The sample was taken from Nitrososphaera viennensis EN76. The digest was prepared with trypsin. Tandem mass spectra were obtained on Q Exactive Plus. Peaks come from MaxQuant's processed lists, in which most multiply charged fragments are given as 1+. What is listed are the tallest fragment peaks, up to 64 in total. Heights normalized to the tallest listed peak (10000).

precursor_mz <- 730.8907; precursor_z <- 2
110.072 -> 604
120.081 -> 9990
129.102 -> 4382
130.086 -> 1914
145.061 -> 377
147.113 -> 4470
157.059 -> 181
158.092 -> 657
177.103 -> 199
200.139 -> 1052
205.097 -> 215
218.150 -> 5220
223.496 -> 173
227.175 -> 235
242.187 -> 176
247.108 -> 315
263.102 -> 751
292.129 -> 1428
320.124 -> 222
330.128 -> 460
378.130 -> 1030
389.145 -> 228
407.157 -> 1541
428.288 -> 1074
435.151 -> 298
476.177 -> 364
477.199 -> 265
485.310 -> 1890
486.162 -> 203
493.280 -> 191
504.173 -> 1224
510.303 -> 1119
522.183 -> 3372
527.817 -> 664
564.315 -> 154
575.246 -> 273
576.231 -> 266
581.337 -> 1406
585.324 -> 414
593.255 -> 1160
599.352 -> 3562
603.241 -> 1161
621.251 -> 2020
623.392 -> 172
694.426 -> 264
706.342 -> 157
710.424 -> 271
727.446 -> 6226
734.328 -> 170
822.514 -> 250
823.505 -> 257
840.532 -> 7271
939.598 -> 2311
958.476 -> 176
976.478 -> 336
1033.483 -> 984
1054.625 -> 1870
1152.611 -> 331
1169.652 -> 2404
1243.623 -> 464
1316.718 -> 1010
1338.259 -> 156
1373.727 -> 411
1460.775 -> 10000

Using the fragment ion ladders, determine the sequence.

The 2+ precursor at m/z 730.8907 corresponds to a neutral mass of 1459.767 Da.

y series, read from the C-terminus, starting from water plus a proton (19.018):
y1 147.113: +128.095 = K
y2 218.150: +71.037 = A
y4 428.288: +210.138 = perhaps L/I + P (order unknown)
y5 485.310: +57.022 = G
y6 599.352: +114.042 = N
y7 727.446: +128.094 = K
y8 840.532: +113.086 = L/I
y9 939.598: +99.066 = V
y10 1054.625: +115.027 = D
y11 1169.652: +115.027 = D
y12 1316.718: +147.066 = F
y13 1373.727: +57.009 = G
From: last y ion; to: whole peptide (MH+); difference: 87.05 = S

b series read N-terminus first; origin at a proton (1.007):
b2 145.061: +144.054 = perhaps G + S (order unknown)
b3 292.129: +147.068 = F
b4 407.157: +115.028 = D
b5 522.183: +115.026 = D
b6 621.251: +99.068 = V
b7 734.328: +113.077 = L/I
b9 976.478: +242.150 = perhaps K + N (order unknown)
b10 1033.483: +57.005 = G
b12 1243.623: +210.140 = perhaps L/I + P (order unknown)
What is left from the last b ion to MH+ less water: 199.14 = perhaps A + K (order unknown)

Result: SGFDDVLKNG[210.140 Da]AK, incomplete where a mass is shown. Leu and Ile weigh the same, so both are written L.

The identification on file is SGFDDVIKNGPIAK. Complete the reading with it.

210.140: PI, 210.137 by calculation
Its calculated mass is 1459.767 Da, and the precursor gives 1459.767.

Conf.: 0.99
Marked peaks: 120.081 immonium F; 129.102 y1-H2O; 130.086 y1-NH3; 145.061 b2; 147.113 y1; 177.103 internal-GF-CO; 200.139 y2-H2O; 205.097 internal-GF; 218.150 y2; 242.187 internal-IK; 263.102 internal-FD; 292.129 b3; 320.124 internal-GFD; 330.128 internal-DDV; 378.130 internal-FDD; 389.145 b4-H2O; 407.157 b4; 428.288 y4; 435.151 internal-GFDD; 477.199 internal-FDDV; 485.310 y5; 504.173 b5-H2O; 522.183 b5; 527.817 y10^2+; 585.324 y11^2+; 593.255 a6; 599.352 y6; 603.241 b6-H2O; 621.251 b6; 706.342 a7; 710.424 y7-NH3; 727.446 y7; 734.328 b7; 823.505 y8-NH3; 840.532 y8; 939.598 y9; 976.478 b9; 1033.483 b10; 1054.625 y10; 1169.652 y11; 1243.623 b12; 1316.718 y12; 1373.727 y13; 1460.775 prec